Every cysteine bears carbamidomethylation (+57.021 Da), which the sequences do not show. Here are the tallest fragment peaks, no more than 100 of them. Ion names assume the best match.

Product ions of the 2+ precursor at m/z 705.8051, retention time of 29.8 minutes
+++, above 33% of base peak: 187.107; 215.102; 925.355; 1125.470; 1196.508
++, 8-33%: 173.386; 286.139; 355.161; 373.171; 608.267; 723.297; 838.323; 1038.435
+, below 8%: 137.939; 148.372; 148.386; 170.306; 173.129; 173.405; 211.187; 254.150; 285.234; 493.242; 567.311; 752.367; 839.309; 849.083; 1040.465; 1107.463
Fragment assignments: y3 at 493.24; y4 at 608.27; y5 at 723.30; y6 at 838.32; y7 at 925.36; y8 at 1038.44; y9 at 1125.47; y10 at 1196.51; b2 at 215.10; b3 at 286.14; b4 at 373.17; y9-H2O at 1107.46; b4-H2O at 355.16; a2 at 187.11
Match: DVASISDDDQW(+31.99)K - 90%
Modified residues: dioxidation on W11 | Theoretical neutral mass: 1409.5947 Da | Intensity explained: 84% | Bond coverage: 8 of 11 | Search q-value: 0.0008 | Protein: Aspartyl/asparaginyl beta-hydroxylase (FEAC_21390, A0A0D8FS92) | Location: 102-113 | Measured neutral mass: 1409.596 Da

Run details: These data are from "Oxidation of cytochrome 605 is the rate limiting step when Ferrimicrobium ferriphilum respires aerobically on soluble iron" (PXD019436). The sample was prepared from Ferrimicrobium acidiphilum DSM 19497. Sample details: run type: fraction series; strain: DSM 19497; material: cells; fraction: basic reverse phase fraction 02. Protein digestion was performed with trypsin. The measurements used Orbitrap Fusion as the mass spectrometer and HCD for fragmentation.